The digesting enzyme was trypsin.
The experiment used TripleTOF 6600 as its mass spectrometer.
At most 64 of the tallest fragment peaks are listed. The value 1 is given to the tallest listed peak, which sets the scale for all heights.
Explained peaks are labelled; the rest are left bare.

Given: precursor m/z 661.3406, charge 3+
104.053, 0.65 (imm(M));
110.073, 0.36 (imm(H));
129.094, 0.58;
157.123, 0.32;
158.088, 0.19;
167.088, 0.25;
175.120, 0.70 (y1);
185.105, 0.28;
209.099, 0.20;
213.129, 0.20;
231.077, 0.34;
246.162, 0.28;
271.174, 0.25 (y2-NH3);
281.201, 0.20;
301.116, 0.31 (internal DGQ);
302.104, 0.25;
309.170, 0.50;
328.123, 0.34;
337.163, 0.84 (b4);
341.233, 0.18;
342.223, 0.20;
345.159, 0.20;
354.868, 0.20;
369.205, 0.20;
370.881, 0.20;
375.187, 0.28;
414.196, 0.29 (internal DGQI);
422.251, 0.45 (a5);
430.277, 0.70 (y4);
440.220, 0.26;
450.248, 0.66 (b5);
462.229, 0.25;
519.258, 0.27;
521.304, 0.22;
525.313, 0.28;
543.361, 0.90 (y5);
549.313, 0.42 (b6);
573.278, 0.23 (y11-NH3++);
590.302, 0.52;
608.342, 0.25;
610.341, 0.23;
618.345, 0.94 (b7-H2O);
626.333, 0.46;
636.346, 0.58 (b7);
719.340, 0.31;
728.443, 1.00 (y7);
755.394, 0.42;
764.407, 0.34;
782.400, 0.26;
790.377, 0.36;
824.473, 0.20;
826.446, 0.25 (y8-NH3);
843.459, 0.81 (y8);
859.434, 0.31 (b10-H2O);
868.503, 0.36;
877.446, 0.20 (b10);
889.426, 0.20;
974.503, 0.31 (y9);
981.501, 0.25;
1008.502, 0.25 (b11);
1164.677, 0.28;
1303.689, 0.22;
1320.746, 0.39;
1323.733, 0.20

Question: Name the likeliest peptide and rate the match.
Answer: AGAHIVSPSGMMDGQIAAIR
Conf.: probable, 90%

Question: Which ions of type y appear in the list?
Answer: y1, y4, y5, y7, y8 and y9.

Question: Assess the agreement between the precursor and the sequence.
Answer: theoretical_mz=661.3364; error=+6.4 ppm.

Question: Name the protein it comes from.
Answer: Delta-aminolevulinic acid dehydratase (Cgl0431, Q8NT79), residues 172 to 191.